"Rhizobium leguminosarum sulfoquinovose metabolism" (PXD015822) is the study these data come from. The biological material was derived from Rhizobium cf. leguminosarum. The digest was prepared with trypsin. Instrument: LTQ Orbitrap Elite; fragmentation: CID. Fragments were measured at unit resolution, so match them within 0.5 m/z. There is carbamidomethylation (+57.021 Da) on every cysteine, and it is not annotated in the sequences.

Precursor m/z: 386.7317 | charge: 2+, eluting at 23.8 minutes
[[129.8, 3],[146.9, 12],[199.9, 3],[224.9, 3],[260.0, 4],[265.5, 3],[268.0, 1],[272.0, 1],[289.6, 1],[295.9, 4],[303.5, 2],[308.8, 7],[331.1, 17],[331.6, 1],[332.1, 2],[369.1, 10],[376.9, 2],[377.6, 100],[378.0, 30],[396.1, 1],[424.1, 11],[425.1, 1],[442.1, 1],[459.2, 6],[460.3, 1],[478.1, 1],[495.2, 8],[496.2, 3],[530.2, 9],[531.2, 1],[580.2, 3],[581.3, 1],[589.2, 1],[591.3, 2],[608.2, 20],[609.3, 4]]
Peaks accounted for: y1 = 146.9 | y2 = 260.0 | y3 = 331.1 | y4 = 459.2 | y5 = 530.2 | y5++ = 265.5 | b2-H2O = 224.9 | b3-H2O = 295.9 | b4-H2O = 424.1 | b5-H2O = 495.2 | b6-H2O = 608.2 | p-H2O++ = 377.6 | y4 M+1 = 460.3 | y5 M+1 = 531.2
Plausible peptides:
* ELAQAIK, moderate
* EALQAIK, very weak
The fragments do not clearly separate these candidates.